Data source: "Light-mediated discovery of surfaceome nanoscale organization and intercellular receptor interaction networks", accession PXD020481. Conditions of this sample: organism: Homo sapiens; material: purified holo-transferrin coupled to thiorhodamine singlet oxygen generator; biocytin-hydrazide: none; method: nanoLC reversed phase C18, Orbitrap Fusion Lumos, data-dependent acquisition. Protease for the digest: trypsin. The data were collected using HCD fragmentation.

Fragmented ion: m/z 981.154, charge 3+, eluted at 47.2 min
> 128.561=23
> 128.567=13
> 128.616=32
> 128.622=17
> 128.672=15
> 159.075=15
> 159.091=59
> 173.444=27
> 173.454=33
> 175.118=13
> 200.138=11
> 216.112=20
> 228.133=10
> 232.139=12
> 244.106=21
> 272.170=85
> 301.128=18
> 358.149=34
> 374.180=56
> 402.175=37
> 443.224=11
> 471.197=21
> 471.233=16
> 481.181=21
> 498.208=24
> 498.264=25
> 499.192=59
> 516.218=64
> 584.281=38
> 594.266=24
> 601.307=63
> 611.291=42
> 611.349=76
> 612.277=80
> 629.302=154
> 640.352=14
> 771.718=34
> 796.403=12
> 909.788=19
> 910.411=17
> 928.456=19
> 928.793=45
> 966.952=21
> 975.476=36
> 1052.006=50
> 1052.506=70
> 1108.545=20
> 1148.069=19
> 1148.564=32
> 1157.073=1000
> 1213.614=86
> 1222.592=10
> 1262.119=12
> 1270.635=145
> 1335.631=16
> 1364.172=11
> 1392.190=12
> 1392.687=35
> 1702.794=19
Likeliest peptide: SCHTGLGRSAGW(+15.99)NIPIGLLYCDLPEPR, speculative, 20%; alternatively SCHTGLGRSAGWNIP(+15.99)IGLLYCDLPEPR, speculative, 10%; alternatively SCH(+15.99)TGLGRSAGWNIPIGLLYCDLPEPR, speculative, 5%; alternatively anything else, fair, 65%
The peaks do not settle the modification site.
Observed mass: 2940.440 Da
Fragment matches (best match):
> 128.561=23 = unassigned
> 128.567=13 = unassigned
> 128.616=32 = unassigned
> 128.622=17 = unassigned
> 128.672=15 = unassigned
> 159.075=15 = unassigned
> 159.091=59 = imm. W
> 173.444=27 = unassigned
> 173.454=33 = unassigned
> 175.118=13 = y1
> 200.138=11 = unassigned
> 216.112=20 = unassigned
> 228.133=10 = unassigned
> 232.139=12 = unassigned
> 244.106=21 = unassigned
> 272.170=85 = y2
> 301.128=18 = unassigned
> 358.149=34 = unassigned
> 374.180=56 = unassigned
> 402.175=37 = unassigned
> 443.224=11 = unassigned
> 471.197=21 = unassigned
> 471.233=16 = unassigned
> 481.181=21 = unassigned
> 498.208=24 = unassigned
> 498.264=25 = y4
> 499.192=59 = unassigned
> 516.218=64 = unassigned
> 584.281=38 = unassigned
> 594.266=24 = unassigned
> 601.307=63 = unassigned
> 611.291=42 = unassigned
> 611.349=76 = y5
> 612.277=80 = unassigned
> 629.302=154 = unassigned
> 640.352=14 = unassigned
> 771.718=34 = unassigned
> 796.403=12 = unassigned
> 909.788=19 = unassigned
> 910.411=17 = unassigned
> 928.456=19 = unassigned
> 928.793=45 = unassigned
> 966.952=21 = unassigned
> 975.476=36 = prec-NH3^3+
> 1052.006=50 = unassigned
> 1052.506=70 = unassigned
> 1108.545=20 = b21^2+
> 1148.069=19 = unassigned
> 1148.564=32 = unassigned
> 1157.073=1000 = unassigned
> 1213.614=86 = unassigned
> 1222.592=10 = b23^2+
> 1262.119=12 = b24-H2O^2+
> 1270.635=145 = unassigned
> 1335.631=16 = b25^2+
> 1364.172=11 = unassigned
> 1392.190=12 = unassigned
> 1392.687=35 = unassigned
> 1702.794=19 = unassigned